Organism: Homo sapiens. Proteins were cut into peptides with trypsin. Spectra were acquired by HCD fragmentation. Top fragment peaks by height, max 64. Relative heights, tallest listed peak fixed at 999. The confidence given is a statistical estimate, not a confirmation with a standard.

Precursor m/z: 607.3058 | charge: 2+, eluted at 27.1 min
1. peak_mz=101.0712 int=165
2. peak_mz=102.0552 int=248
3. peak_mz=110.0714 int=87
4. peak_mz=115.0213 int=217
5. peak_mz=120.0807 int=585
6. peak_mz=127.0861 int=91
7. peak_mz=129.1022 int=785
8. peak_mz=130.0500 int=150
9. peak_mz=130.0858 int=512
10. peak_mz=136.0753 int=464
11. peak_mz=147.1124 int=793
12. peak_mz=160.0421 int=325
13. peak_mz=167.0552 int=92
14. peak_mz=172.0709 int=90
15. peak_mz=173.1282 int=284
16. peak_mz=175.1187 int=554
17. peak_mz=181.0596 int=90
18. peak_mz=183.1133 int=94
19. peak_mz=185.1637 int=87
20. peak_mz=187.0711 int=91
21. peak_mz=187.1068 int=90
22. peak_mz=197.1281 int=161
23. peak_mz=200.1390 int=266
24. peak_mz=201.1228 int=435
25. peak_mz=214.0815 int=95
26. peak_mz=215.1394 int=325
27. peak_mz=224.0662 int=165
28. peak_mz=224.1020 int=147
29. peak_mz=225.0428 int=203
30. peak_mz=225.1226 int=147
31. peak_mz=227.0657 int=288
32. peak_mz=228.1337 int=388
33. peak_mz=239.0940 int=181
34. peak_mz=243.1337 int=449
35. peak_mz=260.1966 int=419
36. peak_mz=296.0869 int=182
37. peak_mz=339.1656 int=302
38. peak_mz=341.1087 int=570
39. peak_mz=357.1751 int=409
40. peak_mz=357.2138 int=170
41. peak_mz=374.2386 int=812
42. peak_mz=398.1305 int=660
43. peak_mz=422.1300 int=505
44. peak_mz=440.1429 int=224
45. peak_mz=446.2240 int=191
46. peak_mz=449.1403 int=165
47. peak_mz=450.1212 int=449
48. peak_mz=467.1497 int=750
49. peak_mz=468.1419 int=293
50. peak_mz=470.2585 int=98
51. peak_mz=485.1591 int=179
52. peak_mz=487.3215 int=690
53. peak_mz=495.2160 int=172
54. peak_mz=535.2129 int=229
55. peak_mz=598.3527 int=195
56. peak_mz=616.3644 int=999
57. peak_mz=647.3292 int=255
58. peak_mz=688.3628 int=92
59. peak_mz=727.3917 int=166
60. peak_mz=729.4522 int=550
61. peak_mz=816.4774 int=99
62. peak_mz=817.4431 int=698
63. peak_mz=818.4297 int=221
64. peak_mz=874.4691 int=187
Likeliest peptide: (pyro)-QDNGSIEINIK
Confidence: 0.99
Other contenders: n/a
Modifications: cyclisation to pyroglutamate on the N-terminus
Chemical formula: C51H84N14O20
Theoretical neutral mass: 1212.5986 Da
Precursor error: -1.3 ppm
Backbone bonds with an ion: 9 of 10
Protein match: LIM and calponin homology domains-containing protein 1 (LIMCH1, Q9UPQ0)
Position in protein: 607-617
Neutral mass: 1212.597 Da
Order not fixed by the main ion series: Q1-D2
What each peak is:
101.0712: imm. Q
102.0552: imm. E
129.1022: y1-H2O
130.0858: y1-NH3
147.1124: y1
227.0657: b2
260.1966: y2
339.1656: int(EIN-H2O)
341.1087: b3
357.1751: int(EIN)
357.2138: y3-NH3
374.2386: y3
398.1305: b4
467.1497: b5-H2O
470.2585: int(IEIN)
485.1591: b5
487.3215: y4
598.3527: y5-H2O
616.3644: y5
729.4522: y6
816.4774: y7